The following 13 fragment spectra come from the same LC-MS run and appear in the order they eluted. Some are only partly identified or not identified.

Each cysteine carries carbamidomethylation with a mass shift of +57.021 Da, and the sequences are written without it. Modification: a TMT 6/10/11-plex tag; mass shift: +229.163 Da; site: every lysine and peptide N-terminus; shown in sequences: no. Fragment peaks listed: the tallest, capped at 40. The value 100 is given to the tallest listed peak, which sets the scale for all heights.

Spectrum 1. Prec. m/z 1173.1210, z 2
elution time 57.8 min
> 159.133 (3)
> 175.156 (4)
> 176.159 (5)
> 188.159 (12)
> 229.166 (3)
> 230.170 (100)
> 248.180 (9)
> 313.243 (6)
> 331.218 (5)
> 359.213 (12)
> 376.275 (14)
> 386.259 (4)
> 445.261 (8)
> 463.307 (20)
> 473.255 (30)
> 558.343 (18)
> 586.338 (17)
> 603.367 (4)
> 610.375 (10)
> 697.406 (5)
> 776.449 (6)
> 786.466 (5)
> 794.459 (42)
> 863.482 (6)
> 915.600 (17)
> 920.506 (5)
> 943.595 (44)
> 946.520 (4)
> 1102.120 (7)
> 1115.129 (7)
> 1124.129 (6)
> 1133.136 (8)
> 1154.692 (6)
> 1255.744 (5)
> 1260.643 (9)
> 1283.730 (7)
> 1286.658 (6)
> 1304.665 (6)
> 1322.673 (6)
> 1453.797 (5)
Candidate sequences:
1. ENIKPNETS[Phospho]PSFSK (very high)
Annotation:
cleaved tag	230.17
b(4)+	943.60
y(5)+	794.46
b(2)+	473.26
y(2)+	463.31
a(3)+	558.34
b(3)+	586.34
a(4)+	915.60
y(1)+	376.28
b(1)+	359.21
y(3)+	610.38
a(2)+	445.26
b(7)+	1283.73
y(10)-H3PO4+	1304.67
y(5)-H2O+	776.45
b(6)+	1154.69
p-H3PO4++	1124.13
y(6)-H3PO4+	863.48
a(1)+	331.22
y(4)+	697.41
b(9)-H3PO4+	1453.80
a(7)+	1255.74

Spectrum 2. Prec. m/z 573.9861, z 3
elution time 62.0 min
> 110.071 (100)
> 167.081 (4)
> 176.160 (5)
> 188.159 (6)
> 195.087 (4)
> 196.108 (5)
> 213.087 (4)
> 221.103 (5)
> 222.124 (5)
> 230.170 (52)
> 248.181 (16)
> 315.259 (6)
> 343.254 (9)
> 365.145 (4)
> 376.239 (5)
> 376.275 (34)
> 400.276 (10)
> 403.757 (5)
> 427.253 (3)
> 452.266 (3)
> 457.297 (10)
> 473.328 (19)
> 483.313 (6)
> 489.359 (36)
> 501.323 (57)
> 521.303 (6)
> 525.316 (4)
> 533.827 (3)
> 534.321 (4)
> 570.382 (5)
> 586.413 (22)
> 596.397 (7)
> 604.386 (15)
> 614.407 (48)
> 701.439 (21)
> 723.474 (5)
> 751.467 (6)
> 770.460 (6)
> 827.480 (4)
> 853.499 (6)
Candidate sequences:
1. IGTLHTS[Phospho]PDLK (high)
2. IGTLHT[Phospho]SPDLK (very low)
Annotation (best match):
imm(H)	110.07
b(3)+	501.32
cleaved tag	230.17
b(4)+	614.41
y(2)+	489.36
y(1)+	376.28
a(4)+	586.41
y(4)+	701.44
a(3)+	473.33
y(3)+	604.39
b(2)+	400.28
b(1)+	343.25
b(4)-H2O+	596.40
b(3)-H2O+	483.31
a(1)+	315.26
y(5)-H3PO4+	770.46
b(5)+	751.47
a(5)+	723.47
b(5)++	376.24
internal PD	213.09

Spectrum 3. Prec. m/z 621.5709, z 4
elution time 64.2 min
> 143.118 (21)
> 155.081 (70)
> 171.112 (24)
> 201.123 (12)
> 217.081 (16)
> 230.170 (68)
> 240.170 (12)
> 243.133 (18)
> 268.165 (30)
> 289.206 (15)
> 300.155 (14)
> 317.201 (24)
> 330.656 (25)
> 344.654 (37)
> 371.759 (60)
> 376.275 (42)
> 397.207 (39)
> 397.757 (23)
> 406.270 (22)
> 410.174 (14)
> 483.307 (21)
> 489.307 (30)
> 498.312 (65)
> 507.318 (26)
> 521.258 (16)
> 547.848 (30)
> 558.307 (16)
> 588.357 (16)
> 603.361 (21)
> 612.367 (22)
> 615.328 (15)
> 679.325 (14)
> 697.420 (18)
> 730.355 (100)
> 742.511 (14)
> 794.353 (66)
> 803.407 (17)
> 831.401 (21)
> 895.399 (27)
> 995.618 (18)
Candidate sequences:
1. SM[Oxidation]GTGDTPGLEVPSS[Phospho]PLRK (high)
Annotation:
b(6)-CH4SO+	730.36
cleaved tag	230.17
b(6)+	794.35
y(7)-H3PO4++	498.31
y(4)++	371.76
y(1)+	376.28
internal PGLE	397.21
internal PGL	268.17
y(8)-H3PO4++	547.85
b(7)+	895.40
b(1)+	317.20
y(9)-H3PO4++	612.37
y(5)-H3PO4++	406.27
b(7)-CH4SO+	831.40
y(7)-H3PO4+	995.62
y(11)-H3PO4++	697.42
b(3)+	521.26
b(4)-CH4SO+	558.31
b(5)-CH4SO+	615.33
a(1)+	289.21
internal GLE	300.16
y(4)+	742.51
b(5)+	679.33

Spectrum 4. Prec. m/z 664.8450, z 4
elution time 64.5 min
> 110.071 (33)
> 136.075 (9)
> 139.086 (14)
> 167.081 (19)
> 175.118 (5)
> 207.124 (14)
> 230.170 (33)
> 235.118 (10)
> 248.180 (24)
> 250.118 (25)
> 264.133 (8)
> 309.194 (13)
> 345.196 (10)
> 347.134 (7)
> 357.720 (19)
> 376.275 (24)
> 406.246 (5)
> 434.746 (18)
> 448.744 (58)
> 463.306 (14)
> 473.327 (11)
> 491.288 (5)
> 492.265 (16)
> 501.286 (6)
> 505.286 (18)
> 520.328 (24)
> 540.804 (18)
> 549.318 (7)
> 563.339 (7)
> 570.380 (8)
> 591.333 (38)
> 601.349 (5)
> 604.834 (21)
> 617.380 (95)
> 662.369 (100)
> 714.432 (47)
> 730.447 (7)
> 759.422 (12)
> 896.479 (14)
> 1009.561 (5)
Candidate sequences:
1. DFVAPHLAQPTGSQS[Phospho]PPPGSK (moderate)
2. DFVAPHLAQPTGS[Phospho]QSPPPGSK (very low)
3. DFVAPHLAQPT[Phospho]GSQSPPPGSK (very low)
Annotation (best match):
b(4)+	662.37
y(4)+	617.38
b(6)++	448.74
y(5)+	714.43
b(3)+	591.33
cleaved tag	230.17
imm(H)	110.07
y(1)+	376.28
y(3)+	520.33
b(9)++	604.83
y(5)++	357.72
b(7)++	505.29
b(8)++	540.80
b(2)+	492.27
internal PH-CO	207.12
b(6)+	896.48
y(2)+	463.31
y(4)++	309.19
b(5)+	759.42
internal PH	235.12
b(1)+	345.20
a(3)+	563.34
y(6)++	406.25
b(7)+	1009.56

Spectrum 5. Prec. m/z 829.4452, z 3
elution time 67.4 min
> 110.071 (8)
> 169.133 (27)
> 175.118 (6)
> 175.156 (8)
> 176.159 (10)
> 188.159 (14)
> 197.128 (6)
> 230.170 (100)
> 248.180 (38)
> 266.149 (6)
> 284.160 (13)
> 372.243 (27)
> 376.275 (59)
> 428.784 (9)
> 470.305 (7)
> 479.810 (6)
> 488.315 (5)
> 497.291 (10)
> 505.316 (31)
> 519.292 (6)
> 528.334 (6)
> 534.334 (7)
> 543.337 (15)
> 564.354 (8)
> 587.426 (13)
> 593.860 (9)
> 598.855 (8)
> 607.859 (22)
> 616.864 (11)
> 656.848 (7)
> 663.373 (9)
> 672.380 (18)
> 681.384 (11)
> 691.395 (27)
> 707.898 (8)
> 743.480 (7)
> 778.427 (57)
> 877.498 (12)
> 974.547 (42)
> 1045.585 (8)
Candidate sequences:
1. KSS[Phospho]LTQEEAPVSWEK (moderate)
2. KS[Phospho]SLTQEEAPVSWEK (very low)
Annotation (best match):
cleaved tag	230.17
y(1)+	376.28
y(4)+	778.43
y(6)+	974.55
y(2)+	505.32
internal PV-CO	169.13
b(3)-H3PO4++	372.24
y(3)+	691.40
b(7)-H3PO4++	607.86
b(8)-H3PO4++	672.38
b(6)-H3PO4++	543.34
internal PVS	284.16
b(1)+	587.43
y(5)+	877.50
b(4)-H3PO4++	428.78
b(9)-H3PO4++	707.90
y(7)+	1045.59
b(7)++	656.85
b(3)-H3PO4+	743.48
internal PV	197.13
b(5)-H2O++	519.29
internal PVS-H2O	266.15

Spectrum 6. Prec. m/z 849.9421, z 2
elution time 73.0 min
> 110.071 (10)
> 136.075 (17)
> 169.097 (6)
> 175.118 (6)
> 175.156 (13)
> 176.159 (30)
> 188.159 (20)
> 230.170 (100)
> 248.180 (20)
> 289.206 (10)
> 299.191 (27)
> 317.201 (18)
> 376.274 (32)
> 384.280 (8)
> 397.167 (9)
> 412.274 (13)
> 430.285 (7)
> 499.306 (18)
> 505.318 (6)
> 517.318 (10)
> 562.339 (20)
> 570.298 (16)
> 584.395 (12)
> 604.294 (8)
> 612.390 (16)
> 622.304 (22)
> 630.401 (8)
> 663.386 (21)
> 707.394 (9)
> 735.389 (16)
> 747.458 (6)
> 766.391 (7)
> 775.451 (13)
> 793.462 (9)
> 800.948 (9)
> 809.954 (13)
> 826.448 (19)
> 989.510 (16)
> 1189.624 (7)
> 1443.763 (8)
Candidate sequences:
1. S[Phospho]ISLYYTGEK (moderate)
2. SIS[Phospho]LYYTGEK (very low)
Annotation (best match):
cleaved tag	230.17
y(1)+	376.27
y(4)+	663.39
y(3)+	562.34
y(5)+	826.45
b(3)-H3PO4+	499.31
imm(Y)	136.08
b(4)-H3PO4+	612.39
y(6)+	989.51
b(5)-H3PO4+	775.45
b(2)-H3PO4+	412.27
p-H3PO4++	800.95
b(1)+	397.17
y(8)+	1189.62
y(2)+	505.32

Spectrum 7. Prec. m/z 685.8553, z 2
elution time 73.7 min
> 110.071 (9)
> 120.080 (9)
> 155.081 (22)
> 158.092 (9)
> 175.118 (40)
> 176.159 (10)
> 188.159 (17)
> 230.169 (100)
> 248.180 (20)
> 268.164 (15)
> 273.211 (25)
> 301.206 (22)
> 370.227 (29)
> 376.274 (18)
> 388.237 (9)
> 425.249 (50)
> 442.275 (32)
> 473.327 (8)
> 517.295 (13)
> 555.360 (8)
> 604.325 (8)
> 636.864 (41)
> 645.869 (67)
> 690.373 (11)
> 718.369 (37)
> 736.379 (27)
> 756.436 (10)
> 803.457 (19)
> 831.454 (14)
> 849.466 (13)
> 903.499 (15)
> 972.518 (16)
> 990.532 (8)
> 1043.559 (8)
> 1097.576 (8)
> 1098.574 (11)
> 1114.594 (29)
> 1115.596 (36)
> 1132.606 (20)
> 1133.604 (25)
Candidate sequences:
1. AS[Phospho]FSNLPGLR (very high)
Annotation:
cleaved tag	230.17
y(4)-NH3+	425.25
p-H3PO4++	636.86
y(1)+	175.12
b(5)-H3PO4+	718.37
y(4)+	442.28
b(2)-H3PO4+	370.23
a(1)+	273.21
internal PG	155.08
b(1)+	301.21
y(9)-H3PO4+	972.52
y(8)+	903.50
internal LPG	268.16
b(6)-H3PO4+	831.45
b(3)-H3PO4+	517.30
y(7)+	756.44
imm(F)	120.08
y(1)-NH3+	158.09
b(4)-H3PO4+	604.33
y(5)+	555.36

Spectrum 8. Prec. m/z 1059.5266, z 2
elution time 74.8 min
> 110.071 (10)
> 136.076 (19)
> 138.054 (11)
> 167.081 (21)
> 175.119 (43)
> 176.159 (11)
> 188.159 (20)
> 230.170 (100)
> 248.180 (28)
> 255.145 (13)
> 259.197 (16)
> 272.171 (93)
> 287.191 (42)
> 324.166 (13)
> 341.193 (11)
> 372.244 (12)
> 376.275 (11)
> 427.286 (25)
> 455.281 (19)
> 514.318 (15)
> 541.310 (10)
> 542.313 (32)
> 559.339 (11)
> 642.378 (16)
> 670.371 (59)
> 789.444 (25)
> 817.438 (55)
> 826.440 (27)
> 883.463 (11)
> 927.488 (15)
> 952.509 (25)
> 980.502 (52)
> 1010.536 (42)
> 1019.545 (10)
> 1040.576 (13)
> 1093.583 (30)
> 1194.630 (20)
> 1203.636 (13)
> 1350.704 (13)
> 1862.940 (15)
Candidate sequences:
1. GPASQFYITPSTSLS[Phospho]PR (high)
Annotation:
cleaved tag	230.17
y(2)+	272.17
b(5)+	670.37
b(6)+	817.44
b(7)+	980.50
y(1)+	175.12
p-H3PO4++	1010.54
b(1)+	287.19
b(4)+	542.31
b(8)+	1093.58
y(8)-H3PO4+	826.44
a(7)+	952.51
a(3)+	427.29
a(6)+	789.44
b(9)+	1194.63
imm(Y)	136.08
b(3)+	455.28
a(1)+	259.20
a(5)+	642.38
y(9)-H3PO4+	927.49
a(4)+	514.32
y(11)-H3PO4+	1203.64
y(12)-H3PO4+	1350.70
y(2)-NH3+	255.15
y(10)-H3PO4+	1040.58
y(3)-H3PO4+	341.19
y(5)-H3PO4+	541.31

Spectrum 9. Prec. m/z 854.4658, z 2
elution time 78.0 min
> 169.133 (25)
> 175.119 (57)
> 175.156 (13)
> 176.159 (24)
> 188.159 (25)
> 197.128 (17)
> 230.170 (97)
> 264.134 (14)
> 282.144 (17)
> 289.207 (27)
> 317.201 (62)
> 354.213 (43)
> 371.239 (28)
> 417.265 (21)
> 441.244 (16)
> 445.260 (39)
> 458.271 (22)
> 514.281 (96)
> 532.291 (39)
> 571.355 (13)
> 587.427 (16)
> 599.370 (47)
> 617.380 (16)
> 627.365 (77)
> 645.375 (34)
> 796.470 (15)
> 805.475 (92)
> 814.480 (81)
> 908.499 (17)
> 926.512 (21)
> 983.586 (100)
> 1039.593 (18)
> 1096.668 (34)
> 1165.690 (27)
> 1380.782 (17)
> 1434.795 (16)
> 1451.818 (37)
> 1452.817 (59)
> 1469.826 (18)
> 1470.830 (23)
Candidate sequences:
1. SQS[Phospho]LPTTLLSPVR (moderate)
2. SQSLPT[Phospho]TLLSPVR (very low)
3. SQSLPTT[Phospho]LLSPVR (very low)
Annotation (best match):
y(9)+	983.59
cleaved tag	230.17
b(3)-H3PO4+	514.28
p-H3PO4++	805.48
b(4)-H3PO4+	627.37
b(1)+	317.20
y(1)+	175.12
y(3)-NH3+	354.21
b(2)+	445.26
y(10)+	1096.67
y(3)+	371.24
y(11)-H3PO4+	1165.69
a(1)+	289.21
internal PV-CO	169.13
y(4)+	458.27
b(7)-H3PO4+	926.51
a(2)+	417.27
b(8)-H3PO4+	1039.59
internal PV	197.13
y(4)-NH3+	441.24
y(5)+	571.36

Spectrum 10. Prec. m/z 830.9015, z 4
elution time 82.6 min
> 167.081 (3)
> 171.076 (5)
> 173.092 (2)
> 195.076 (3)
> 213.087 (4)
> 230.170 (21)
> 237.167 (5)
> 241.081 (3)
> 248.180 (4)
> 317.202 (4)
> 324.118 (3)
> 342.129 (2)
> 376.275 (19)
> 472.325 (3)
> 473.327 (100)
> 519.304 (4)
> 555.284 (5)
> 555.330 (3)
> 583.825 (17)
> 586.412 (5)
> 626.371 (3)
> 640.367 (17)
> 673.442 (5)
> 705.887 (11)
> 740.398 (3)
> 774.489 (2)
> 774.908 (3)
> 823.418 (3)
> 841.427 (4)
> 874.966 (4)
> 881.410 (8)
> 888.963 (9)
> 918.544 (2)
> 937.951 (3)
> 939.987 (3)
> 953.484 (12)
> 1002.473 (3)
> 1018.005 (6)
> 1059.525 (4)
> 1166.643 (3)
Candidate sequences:
1. SFSKEELMS[Phospho]S[Phospho]DLEETAGSTSIPK (high)
Annotation:
y(2)+	473.33
cleaved tag	230.17
y(1)+	376.28
b(6)++	583.83
b(7)++	640.37
b(8)++	705.89
b(11)-H3PO4++	881.41
y(4)+	673.44
y(2)++	237.17
y(3)+	586.41
b(5)++	519.30
b(1)+	317.20
b(13)-H3PO4++	1002.47
b(9)-H3PO4++	740.40
b(6)+	1166.64
b(12)-H3PO4++	937.95
y(14)-H3PO4++	823.42
internal TA	173.09
y(7)+	918.54
y(5)+	774.49

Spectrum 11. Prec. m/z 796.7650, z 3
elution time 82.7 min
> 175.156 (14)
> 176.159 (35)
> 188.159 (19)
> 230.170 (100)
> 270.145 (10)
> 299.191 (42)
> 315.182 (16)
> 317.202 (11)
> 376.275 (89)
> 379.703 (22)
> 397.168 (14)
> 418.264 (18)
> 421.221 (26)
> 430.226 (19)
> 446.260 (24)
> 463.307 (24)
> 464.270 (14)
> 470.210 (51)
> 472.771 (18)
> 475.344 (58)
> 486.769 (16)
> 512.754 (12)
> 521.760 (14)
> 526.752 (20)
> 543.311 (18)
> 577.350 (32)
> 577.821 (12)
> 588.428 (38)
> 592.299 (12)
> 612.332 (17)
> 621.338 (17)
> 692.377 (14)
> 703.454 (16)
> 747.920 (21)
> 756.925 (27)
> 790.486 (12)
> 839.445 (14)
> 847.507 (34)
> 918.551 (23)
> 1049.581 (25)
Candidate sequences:
1. RSSS[Phospho]ETILSSLAGSDIVK (low)
2. RSS[Phospho]SETILSSLAGSDIVK (very low)
3. RS[Phospho]SSETILSSLAGSDIVK (very low)
Annotation (best match):
cleaved tag	230.17
y(1)+	376.28
y(2)+	475.34
b(6)-H2O++	470.21
y(3)+	588.43
y(6)+	847.51
y(7)+	918.55
b(5)-H3PO4++	379.70
b(7)-H2O++	526.75
b(6)-H3PO4++	430.23
b(3)-NH3+	543.31
b(4)-H3PO4++	315.18
b(7)-H3PO4++	486.77
y(4)+	703.45
y(5)+	790.49
b(8)++	592.30

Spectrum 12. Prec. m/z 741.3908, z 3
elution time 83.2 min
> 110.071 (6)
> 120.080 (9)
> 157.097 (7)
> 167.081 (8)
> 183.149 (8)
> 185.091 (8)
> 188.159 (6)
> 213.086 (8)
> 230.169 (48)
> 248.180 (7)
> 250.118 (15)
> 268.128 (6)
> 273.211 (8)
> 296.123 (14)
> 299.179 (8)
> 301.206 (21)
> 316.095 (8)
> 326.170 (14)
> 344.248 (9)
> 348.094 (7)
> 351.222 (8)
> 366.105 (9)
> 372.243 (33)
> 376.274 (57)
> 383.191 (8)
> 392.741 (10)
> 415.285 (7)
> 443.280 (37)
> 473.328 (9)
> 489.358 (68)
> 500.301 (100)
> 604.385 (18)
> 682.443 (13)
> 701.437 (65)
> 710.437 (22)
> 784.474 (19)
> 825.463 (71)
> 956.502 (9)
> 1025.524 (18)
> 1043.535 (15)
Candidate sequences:
1. AAAGPLDMSLPST[Phospho]PDIK (high)
Annotation:
b(4)+	500.30
b(7)+	825.46
y(2)+	489.36
y(4)+	701.44
y(1)+	376.27
cleaved tag	230.17
b(3)+	443.28
b(2)+	372.24
b(6)+	710.44
b(1)+	301.21
y(5)-H3PO4+	784.47
b(9)-H2O+	1025.52
y(3)+	604.39
b(9)+	1043.54
internal PLD	326.17
a(6)+	682.44
y(5)-H3PO4++	392.74
internal PST[Phospho]	366.11
b(8)+	956.50
a(2)+	344.25
y(4)++	351.22
internal PD	213.09
internal PS-H2O	167.08
internal GPLD	383.19
a(1)+	273.21
internal PS	185.09
a(3)+	415.29
internal PS-CO	157.10
internal PST[Phospho]-H2O	348.09

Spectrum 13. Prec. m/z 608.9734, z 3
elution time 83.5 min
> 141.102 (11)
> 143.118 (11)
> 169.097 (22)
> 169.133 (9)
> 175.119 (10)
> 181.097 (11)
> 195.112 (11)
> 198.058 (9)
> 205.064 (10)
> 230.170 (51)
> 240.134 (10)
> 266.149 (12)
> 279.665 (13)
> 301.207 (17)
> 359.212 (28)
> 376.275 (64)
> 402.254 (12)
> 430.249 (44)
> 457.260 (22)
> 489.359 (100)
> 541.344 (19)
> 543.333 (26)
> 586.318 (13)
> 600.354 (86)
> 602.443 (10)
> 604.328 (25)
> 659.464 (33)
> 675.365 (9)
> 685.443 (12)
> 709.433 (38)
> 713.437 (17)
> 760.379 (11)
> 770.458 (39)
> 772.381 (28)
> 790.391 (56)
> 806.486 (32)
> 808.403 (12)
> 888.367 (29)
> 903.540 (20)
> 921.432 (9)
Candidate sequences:
1. ASS[Phospho]FADMM[Oxidation]GILK (moderate)
2. AS[Phospho]SFADMM[Oxidation]GILK (very low)
Annotation (best match):
y(2)+	489.36
y(1)+	376.28
b(6)-H3PO4+	790.39
cleaved tag	230.17
y(4)+	659.46
b(6)+	888.37
b(4)-H3PO4+	604.33
b(3)-H3PO4+	457.26
b(1)+	301.21
y(3)+	602.44
internal M[Oxidation]G	205.06
b(5)-H3PO4+	675.37
b(7)-H3PO4+	921.43

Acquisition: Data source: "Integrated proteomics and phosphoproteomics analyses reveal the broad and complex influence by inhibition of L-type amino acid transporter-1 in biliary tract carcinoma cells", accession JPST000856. This sample is of Homo sapiens origin. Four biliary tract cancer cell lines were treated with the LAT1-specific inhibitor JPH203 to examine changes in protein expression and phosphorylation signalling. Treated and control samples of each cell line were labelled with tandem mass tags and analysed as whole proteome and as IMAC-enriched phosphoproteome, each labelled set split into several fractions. Conditions of this sample: strain: KKU-213; material: biliary tract cancer cells; extract: IMAC phosphopeptide enrichment. The proteins underwent trypsin digestion. Which instrument? Q Exactive.